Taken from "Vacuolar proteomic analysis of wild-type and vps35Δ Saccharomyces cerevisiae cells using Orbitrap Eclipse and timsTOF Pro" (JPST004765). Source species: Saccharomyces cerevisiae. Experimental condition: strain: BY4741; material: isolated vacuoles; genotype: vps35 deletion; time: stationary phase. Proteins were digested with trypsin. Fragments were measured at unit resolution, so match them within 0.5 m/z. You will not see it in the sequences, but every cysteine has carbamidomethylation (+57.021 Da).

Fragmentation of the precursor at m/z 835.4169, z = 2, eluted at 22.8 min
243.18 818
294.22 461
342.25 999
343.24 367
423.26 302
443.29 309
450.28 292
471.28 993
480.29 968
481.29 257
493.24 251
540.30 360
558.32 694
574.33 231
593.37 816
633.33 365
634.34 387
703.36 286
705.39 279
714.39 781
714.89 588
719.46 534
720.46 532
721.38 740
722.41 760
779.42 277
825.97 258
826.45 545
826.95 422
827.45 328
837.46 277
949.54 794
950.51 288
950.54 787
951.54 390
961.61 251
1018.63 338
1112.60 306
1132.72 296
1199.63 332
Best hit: LEVESYLNELGEFK (0.99)
Mods: none
Precursor mass error: -3.2 ppm
Cleavages seen: 10 of 13
Protein: Nitrogen permease regulator 2 (NPR2, P39923)
Precursor neutral mass: 1668.819 Da
Residues the ladder does not order: L1-E2, L7-N8, F13-K14
Annotated peaks: b(2) (243.18), y(2) (294.22), b(3) (342.25), y(3) (423.26), a(4) (443.29), b(4) (471.28), y(4) (480.29), y(4) 13C (481.29), b(5)-H2O (540.30), b(5) (558.32), y(5) (593.37), b(6)-H2O (703.36), y(6)-NH3 or y(12)-H2O^2 (705.39), y(12)^2 (714.39), b(6) (721.38), y(6) (722.41), p-H2O^2 (826.45), y(8) (949.54), y(8) 13C (950.51), y(9) (1112.60), y(10) (1199.63)